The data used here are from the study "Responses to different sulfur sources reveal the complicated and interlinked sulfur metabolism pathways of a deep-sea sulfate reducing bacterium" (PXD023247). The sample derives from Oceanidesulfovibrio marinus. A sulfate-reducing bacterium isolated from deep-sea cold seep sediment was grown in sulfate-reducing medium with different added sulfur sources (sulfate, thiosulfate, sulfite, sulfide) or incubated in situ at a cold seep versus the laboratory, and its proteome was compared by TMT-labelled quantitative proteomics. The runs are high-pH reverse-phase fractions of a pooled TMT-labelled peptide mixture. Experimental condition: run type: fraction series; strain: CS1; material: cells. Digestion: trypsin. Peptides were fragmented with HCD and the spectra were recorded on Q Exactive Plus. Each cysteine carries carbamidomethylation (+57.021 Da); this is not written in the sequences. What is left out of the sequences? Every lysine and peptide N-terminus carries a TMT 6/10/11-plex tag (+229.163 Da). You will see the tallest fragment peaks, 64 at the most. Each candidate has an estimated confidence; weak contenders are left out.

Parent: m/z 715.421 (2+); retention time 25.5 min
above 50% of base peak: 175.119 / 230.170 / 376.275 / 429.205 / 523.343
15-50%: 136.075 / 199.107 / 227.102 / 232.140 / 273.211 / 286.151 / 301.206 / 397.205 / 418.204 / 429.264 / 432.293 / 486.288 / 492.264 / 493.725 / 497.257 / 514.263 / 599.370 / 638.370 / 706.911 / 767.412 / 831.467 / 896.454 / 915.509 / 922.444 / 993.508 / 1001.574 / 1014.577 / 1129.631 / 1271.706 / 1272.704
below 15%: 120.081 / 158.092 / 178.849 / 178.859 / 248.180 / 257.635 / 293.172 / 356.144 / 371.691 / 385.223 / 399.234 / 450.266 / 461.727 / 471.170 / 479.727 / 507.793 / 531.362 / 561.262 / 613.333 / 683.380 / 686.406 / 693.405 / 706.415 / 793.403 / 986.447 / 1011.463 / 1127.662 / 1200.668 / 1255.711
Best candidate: AQGISTQVLQR
Match confidence: confident
PTMs: only the fixed ones
Elemental formula: C58[13C]4H109N18[15N]O19
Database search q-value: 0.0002
From protein: Periplasmic chaperone PpiD (DQK91_00200, A0A6P1ZM27)
Protein positions: 79-89
Matched peaks: 175.119 [y1]; 831.467 [y7]; 1001.574 [y9]; 1129.631 [y10]; 301.206 [b1]; 429.264 [b2]; 486.288 [b3]; 599.370 [b4]; 686.406 [b5]; 915.509 [b7]; 1014.577 [b8]; 1127.662 [b9]; 1255.711 [b10]; 158.092 [y1-NH3]; 286.151 [y2-NH3]; 399.234 [y3-NH3]; 273.211 [a1]; 706.415 [parent-H2O^2]; 706.911 [parent-NH3^2]; 230.170 [tag ion]
Probable co-eluting peptide: M[Oxidation]HVEDEYPEEDFK/3 at m/z 714.68, with 376.275 [y1]; 514.263 [b2]; 523.343 [y2]; 613.333 [b3]; 638.370 [y3]; 767.412 [y4]; 896.454 [y5]; 986.447 [b6]; 993.508 [y6]